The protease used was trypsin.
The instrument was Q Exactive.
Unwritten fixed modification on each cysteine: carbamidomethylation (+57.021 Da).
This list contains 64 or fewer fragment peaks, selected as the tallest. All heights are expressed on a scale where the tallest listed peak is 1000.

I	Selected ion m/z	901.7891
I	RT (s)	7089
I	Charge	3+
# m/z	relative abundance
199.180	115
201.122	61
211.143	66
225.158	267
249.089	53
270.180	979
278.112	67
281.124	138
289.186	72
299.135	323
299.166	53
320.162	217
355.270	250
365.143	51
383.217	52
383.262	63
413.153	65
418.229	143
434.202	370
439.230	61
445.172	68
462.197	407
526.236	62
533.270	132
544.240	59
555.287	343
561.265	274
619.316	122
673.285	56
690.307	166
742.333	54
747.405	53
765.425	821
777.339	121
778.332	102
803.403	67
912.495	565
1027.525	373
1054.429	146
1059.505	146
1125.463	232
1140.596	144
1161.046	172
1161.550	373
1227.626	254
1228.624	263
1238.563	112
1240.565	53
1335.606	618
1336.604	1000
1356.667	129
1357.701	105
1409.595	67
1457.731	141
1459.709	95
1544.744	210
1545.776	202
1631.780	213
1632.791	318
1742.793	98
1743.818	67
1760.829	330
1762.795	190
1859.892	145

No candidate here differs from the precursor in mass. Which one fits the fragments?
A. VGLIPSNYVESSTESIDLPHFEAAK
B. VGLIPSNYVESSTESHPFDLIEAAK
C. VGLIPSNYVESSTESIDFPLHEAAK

It is C, VGLIPSNYVESSTESIDFPLHEAAK. How many b and y ions does each candidate match? 15 for A, 13 for B and 18 for C.

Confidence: 99%
Fragment ions: 289.186 is y3 | 418.229 is y4 | 555.287 is y5 | 765.425 is y7 | 383.217 is y7^2 | 912.495 is y8 | 1027.525 is y9 | 1140.596 is y10 | 1227.626 is y11 | 1356.667 is y12 | 1457.731 is y13 | 1544.744 is y14 | 1631.780 is y15 | 1760.829 is y16 | 1859.892 is y17 | 1161.046 is y21^2 | 270.180 is b3 | 383.262 is b4 | 201.122 is y2-NH3 | 747.405 is y7-H2O | 1742.793 is y16-H2O | 1743.818 is y16-NH3 | 1228.624 is b12-H2O | 1459.709 is b14-NH3 | 355.270 is a4 | 211.143 is internal IP | 278.112 is internal NY | 281.124 is internal PSN-H2O | 299.135 is internal PSN | 365.143 is internal SNY | 462.197 is internal PSNY | 561.265 is internal PSNYV | 619.316 is internal PLHEAA | 690.307 is internal PSNYVE | 1161.550 is y21^2 iso1 | 1632.791 is y15 iso1